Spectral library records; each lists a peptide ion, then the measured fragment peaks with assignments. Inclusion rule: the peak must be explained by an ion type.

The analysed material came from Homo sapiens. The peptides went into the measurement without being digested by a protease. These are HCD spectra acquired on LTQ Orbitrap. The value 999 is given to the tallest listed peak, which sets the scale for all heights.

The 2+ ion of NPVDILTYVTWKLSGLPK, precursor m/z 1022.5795
129.102	353	y1-H2O+
212.101	326	b2+
244.164	587	y2+
294.144	353	b3-NH3+
311.169	360	b3+
312.154	393	PVD internal
426.198	999	b4+
539.277	324	b5+
1029.600	242	y9+
1128.661	371	y10+
1291.741	255	y11+
1392.779	394	y12+
1393.788	434	y12+ isotope
Certainty: very high

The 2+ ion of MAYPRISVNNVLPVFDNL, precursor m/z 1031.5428
120.080	120	immonium F
136.075	109	immonium Y
169.133	351	PV-CO internal
197.128	439	PV internal
203.084	45	b2+
229.117	69	y2-NH3+
230.075	39	DN internal
235.106	43	AY internal
246.144	136	y2+
263.102	115	FD internal
310.210	50	VLP internal
344.144	52	y3-NH3+
344.196	153	PVF internal
377.143	109	FDN internal
459.222	342	PVFD internal
476.214	39	VFDN internal
491.214	42	y4-NH3+
508.239	104	y4+
573.265	110	PVFDN internal
573.788	124	b10++
619.300	54	b5+
623.322	56	b11++
686.349	33	y6-H2O+
687.336	108	y6-NH3+
704.359	454	y6+
817.443	84	y7+
819.416	36	b7+
918.480	37	b8+
1146.568	242	b10+
1217.641	467	a11+
1245.637	429	b11+
1330.723	991	a12+
1340.708	42	b12-H2O+
1341.686	47	b12-NH3+
1358.719	999	b12+
1526.844	202	a14+
1527.855	212	a14+ isotope
1554.829	109	b14+
1696.930	33	y15+
1816.942	43	b16+
Certainty: very high